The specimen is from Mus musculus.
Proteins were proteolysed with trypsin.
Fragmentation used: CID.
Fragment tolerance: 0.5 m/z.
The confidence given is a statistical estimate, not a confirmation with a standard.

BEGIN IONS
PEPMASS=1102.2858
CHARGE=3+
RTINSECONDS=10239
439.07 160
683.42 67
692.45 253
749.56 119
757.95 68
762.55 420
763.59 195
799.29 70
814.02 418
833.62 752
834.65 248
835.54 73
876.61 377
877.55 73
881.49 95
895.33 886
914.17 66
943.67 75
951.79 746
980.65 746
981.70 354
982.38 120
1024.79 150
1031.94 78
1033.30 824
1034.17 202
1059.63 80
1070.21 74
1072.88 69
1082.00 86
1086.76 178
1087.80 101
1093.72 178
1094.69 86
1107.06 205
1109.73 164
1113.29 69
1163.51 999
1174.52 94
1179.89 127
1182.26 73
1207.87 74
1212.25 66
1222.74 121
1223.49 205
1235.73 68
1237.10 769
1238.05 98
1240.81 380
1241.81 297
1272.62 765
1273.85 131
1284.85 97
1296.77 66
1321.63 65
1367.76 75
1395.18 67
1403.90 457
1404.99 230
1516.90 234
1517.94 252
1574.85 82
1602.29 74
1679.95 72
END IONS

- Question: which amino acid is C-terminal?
  R = arginine.

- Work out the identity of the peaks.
  762.55: y6, 833.62: y7, 980.65: y8, 1093.72: y9, 1240.81: y10, 1403.90: y11, 1516.90: y12, 1679.95: y13, 876.61: b4, 439.07: b4^2, 1086.76: b6, 1284.85: b8, 692.45: b9^2, 749.56: b10^2, 895.33: b12^2, 951.79: b13^2, 1033.30: b14^2, 1107.06: b15^2, 1163.51: b16^2, 1237.10: b17^2, 1222.74: y10-H2O, 1272.62: b18^2 or y21^2, 763.59: y6+i, 834.65: y7+i, 877.55: b4+i, 981.70: y8+i, 1087.80: b6+i, 1094.69: y9+i, 1241.81: y10+i, 1404.99: y11+i, 1517.94: y12+i

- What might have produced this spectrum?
  1. [TMT6plex]-SSK[TMT6plex]DPLPTVNQYLYFLFAPTLIYR (99%)

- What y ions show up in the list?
  y6, y7, y8, y9, y10, y11, y12 and y13.

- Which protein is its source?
  Sterol O-acyltransferase 1 (Soat1, Q61263), residues 276 to 299.

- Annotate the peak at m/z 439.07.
  Assignment for m/z 439.07: b4^2, i.e. the first 4 residues (SSKD), charge 2+.